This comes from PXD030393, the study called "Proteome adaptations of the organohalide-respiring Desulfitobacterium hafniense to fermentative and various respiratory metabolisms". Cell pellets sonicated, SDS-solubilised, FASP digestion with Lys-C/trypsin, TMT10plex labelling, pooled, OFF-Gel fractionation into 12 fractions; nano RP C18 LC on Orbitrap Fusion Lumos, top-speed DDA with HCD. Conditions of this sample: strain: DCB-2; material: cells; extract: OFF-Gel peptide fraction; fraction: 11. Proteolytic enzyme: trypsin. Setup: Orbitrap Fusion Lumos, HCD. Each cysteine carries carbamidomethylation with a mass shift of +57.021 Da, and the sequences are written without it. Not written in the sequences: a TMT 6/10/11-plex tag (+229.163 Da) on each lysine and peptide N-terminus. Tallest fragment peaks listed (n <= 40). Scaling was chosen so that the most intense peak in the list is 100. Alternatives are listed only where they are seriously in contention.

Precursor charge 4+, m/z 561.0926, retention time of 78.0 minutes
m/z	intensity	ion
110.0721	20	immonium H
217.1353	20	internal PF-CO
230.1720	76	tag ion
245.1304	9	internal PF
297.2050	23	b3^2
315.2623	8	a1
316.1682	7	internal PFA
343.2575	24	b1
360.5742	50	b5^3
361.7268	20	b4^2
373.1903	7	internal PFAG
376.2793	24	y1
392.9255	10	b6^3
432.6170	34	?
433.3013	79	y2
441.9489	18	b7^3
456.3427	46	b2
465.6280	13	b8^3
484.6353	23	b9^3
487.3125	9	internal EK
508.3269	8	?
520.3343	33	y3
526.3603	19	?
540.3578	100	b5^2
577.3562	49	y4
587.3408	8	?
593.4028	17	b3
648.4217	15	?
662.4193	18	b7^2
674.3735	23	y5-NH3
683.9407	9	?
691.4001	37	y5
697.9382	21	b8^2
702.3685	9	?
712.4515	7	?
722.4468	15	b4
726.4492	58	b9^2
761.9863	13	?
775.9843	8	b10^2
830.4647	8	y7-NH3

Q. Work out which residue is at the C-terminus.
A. Lysine (K).

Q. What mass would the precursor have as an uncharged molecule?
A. The expression (m/z − 1.00728) × 4 evaluates to 2240.341 Da.

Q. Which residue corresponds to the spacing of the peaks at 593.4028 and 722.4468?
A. The gap equals 129.0440 and corresponds to glutamate (E), which has a residue mass of 129.0426.

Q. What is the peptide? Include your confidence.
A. {"LLHEKPFAGVNGSGK": "99%"}

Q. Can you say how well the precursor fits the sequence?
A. The computed m/z is 561.0885; the error is therefore +7.3 ppm.

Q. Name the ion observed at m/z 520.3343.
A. Peak at m/z 520.3343, assigned y3: the last 3 residues (SGK), charge 1+.

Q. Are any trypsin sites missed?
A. Zero missed sites.

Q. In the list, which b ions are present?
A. b1, b2, b3, b4, b5, b6, b7, b8, b9 and b10.